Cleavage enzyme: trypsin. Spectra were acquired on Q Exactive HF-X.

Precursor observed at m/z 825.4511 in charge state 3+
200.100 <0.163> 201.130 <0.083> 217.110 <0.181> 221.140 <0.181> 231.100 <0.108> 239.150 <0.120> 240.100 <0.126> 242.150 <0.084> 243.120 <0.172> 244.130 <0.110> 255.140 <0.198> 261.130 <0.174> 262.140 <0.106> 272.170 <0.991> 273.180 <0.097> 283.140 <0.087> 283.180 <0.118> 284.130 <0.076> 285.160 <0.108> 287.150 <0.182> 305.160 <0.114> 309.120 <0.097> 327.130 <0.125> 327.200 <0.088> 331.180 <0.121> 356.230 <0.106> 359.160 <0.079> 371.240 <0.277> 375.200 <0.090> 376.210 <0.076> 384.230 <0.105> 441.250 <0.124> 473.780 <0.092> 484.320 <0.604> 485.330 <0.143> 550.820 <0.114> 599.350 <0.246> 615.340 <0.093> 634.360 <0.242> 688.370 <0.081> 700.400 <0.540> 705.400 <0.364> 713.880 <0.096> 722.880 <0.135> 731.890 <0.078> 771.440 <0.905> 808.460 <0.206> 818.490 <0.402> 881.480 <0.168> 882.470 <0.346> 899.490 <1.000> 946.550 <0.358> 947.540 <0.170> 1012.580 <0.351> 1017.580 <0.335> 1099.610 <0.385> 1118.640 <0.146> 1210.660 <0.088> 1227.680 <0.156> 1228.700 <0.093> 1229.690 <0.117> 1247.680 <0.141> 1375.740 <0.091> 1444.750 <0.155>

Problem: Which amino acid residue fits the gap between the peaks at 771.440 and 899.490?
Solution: Gap 128.050: glutamine (Q), residue mass 128.059.

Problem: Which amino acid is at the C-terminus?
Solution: That is arginine (R).

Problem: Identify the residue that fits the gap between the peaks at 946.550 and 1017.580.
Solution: The gap equals 71.030 and corresponds to alanine (A), which has a residue mass of 71.037.

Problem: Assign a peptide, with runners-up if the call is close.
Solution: LGNVLHAIQATEQSIQATDLVPR (confidence 0.99)

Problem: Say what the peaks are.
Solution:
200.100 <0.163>[unknown] 201.130 <0.083>[unknown] 217.110 <0.181>[unknown] 221.140 <0.181>[unknown] 231.100 <0.108>[internal TE] 239.150 <0.120>[unknown] 240.100 <0.126>[unknown] 242.150 <0.084>[internal IQ] 243.120 <0.172>[unknown] 244.130 <0.110>[unknown] 255.140 <0.198>[unknown] 261.130 <0.174>[unknown] 262.140 <0.106>[unknown] 272.170 <0.991>[y(2)] 273.180 <0.097>[unknown] 283.140 <0.087>[unknown] 283.180 <0.118>[unknown] 284.130 <0.076>[unknown] 285.160 <0.108>[b(3)] 287.150 <0.182>[unknown] 305.160 <0.114>[unknown] 309.120 <0.097>[unknown] 327.130 <0.125>[unknown] 327.200 <0.088>[unknown] 331.180 <0.121>[unknown] 356.230 <0.106>[a(4)] 359.160 <0.079>[unknown] 371.240 <0.277>[y(3)] 375.200 <0.090>[unknown] 376.210 <0.076>[unknown] 384.230 <0.105>[b(4)] 441.250 <0.124>[y(8)-H2O^2] 473.780 <0.092>[b(9)^2] 484.320 <0.604>[y(4)] 485.330 <0.143>[unknown] 550.820 <0.114>[b(11)-H2O^2] 599.350 <0.246>[y(5)] 615.340 <0.093>[b(12)-H2O^2] 634.360 <0.242>[b(6)] 688.370 <0.081>[b(13)^2] 700.400 <0.540>[y(6)] 705.400 <0.364>[b(7)] 713.880 <0.096>[unknown] 722.880 <0.135>[b(14)-H2O^2] 731.890 <0.078>[b(14)^2] 771.440 <0.905>[y(7)] 808.460 <0.206>[unknown] 818.490 <0.402>[b(8)] 881.480 <0.168>[y(8)-H2O] 882.470 <0.346>[y(8)-NH3] 899.490 <1.000>[y(8)] 946.550 <0.358>[b(9)] 947.540 <0.170>[unknown] 1012.580 <0.351>[y(9)] 1017.580 <0.335>[b(10)] 1099.610 <0.385>[y(10)] 1118.640 <0.146>[b(11)] 1210.660 <0.088>[y(11)-NH3] 1227.680 <0.156>[y(11)] 1228.700 <0.093>[unknown] 1229.690 <0.117>[unknown] 1247.680 <0.141>[b(12)] 1375.740 <0.091>[b(13)] 1444.750 <0.155>[b(14)-H2O]

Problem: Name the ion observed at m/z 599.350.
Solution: What appears at m/z 599.350 is y(5), namely the last 5 residues (DLVPR), charge 1+.